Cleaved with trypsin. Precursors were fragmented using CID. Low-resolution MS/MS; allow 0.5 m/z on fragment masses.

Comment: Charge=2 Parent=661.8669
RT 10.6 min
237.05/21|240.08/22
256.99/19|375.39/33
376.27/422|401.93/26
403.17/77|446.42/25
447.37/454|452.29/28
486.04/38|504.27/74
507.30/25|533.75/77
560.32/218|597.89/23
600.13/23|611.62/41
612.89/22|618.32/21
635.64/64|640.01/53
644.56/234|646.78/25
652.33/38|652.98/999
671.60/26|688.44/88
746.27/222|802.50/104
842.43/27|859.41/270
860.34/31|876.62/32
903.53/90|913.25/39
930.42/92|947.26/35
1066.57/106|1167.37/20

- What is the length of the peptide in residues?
  A total of 9 residues.

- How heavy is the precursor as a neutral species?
  Neutral mass = 2 × (m/z − 1.00728) = 1321.719 Da.

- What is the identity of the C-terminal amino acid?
  K = lysine.

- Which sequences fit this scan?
  QQYTNQLAK[TMT6plex]
Conf.: almost certain, 99%

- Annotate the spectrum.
  240.08 (b2-NH3) | 256.99 (b2) | 376.27 (y1) | 401.93 (y5++) | 403.17 (b3-NH3) | 447.37 (y2) | 452.29 (y6++) | 504.27 (b4-NH3) | 533.75 (y7++) | 560.32 (y3) | 597.89 (y8++) | 618.32 (b5-NH3) | 652.98 (prec-H2O++) | 688.44 (y4) | 746.27 (b6-NH3) | 802.50 (y5) | 859.41 (b7-NH3) | 860.34 (b7-NH3 M+1) | 903.53 (y6) | 930.42 (b8-NH3) | 1066.57 (y7)

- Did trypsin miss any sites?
  No site was missed.

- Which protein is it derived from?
  Syntaxin-7 (STX7, O15400, Homo sapiens), residues 56 to 64; the same sequence is also encoded elsewhere (other genes: 1).

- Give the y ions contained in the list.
  y1, y2, y3, y4, y5, y6, y7 and y8.